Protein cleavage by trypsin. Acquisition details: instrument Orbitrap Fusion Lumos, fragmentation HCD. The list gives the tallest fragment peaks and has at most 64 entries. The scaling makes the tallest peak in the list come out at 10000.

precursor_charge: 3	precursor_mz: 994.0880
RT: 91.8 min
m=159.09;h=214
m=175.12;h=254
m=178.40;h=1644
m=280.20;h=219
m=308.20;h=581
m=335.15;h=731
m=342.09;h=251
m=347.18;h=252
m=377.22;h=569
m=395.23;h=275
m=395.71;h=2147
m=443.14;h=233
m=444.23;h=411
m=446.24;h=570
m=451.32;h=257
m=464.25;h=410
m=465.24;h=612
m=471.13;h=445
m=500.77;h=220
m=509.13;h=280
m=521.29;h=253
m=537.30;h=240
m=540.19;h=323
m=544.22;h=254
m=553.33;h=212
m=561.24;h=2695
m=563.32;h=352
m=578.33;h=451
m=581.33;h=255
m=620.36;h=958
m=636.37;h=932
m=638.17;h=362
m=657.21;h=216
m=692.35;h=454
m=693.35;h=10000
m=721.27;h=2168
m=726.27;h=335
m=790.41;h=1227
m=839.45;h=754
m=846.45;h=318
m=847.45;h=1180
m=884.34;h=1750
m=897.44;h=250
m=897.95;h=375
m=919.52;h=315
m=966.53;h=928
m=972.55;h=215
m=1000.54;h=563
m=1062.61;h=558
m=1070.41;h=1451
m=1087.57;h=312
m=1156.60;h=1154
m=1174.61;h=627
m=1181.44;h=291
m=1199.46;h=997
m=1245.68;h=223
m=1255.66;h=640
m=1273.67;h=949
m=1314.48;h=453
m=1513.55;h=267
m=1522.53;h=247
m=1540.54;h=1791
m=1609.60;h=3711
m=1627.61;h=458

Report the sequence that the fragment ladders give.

Charge 3+ and m/z 994.0880 put the neutral mass of the precursor at 2979.242 Da.

The y-ion series, read from the C-terminus, with a start of 19.018 (water plus a proton):
y1 175.12: +156.10 = R
y2 335.15: +160.03 = C(+57.02)
y4 561.24: +226.09 = a gap that could be E + P
y5 721.27: +160.03 = C(+57.02)
y6 884.34: +163.07 = Y
y7 1070.41: +186.07 = W
y8 1199.46: +129.05 = E
y9 1314.48: +115.02 = D
The gap from the last y ion to the whole peptide (MH+) is 1665.77, which corresponds to an unassigned stretch

b series read N-terminus first; origin at a proton (1.007):
b1 465.24: +464.23 = C(+57.02) with the terminal +304.21
b2 578.33: +113.09 = L/I
b3 693.35: +115.02 = D
b4 790.41: +97.06 = P
b6 1000.54: +210.13 = a gap that could be L/I + P
b7 1087.57: +87.03 = S
b8 1174.61: +87.04 = S
b9 1273.67: +99.06 = V

Given the precursor mass, the b ion at 1273.67 and the y ion at 1314.48 break bonds that are 393.11 apart: an unassigned stretch

That gives (tmtpro)-C(cam)LDP[210.13]SSV[393.11]DEWYC(cam)[226.09]C(cam)R; these steps do not settle the rest. I and L are not distinguished.

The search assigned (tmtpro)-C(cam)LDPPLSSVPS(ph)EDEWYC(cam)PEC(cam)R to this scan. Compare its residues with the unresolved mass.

210.13 = PL (calculated 210.137)
393.11 = PS(ph)E (calculated 393.094)
226.09 = PE (calculated 226.095)
Calculated mass 2979.245 Da; observed 2979.242 Da.

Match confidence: 98%
Assignments:
159.09 → Imm-W
175.12 → y1
308.20 → internal PPL
335.15 → y2
395.23 → internal PPLS
465.24 → b1
509.13 → internal PS(ph)ED
544.22 → y4-NH3
561.24 → y4
578.33 → b2
581.33 → internal PPLSSV
638.17 → internal PS(ph)EDE
693.35 → b3
721.27 → y5
790.41 → b4
884.34 → y6
972.55 → a6
1000.54 → b6
1070.41 → y7
1087.57 → b7
1156.60 → b8-H2O
1174.61 → b8
1181.44 → y8-H2O
1199.46 → y8
1245.68 → a9
1255.66 → b9-H2O
1273.67 → b9
1314.48 → y9
1609.60 → y12-H3PO4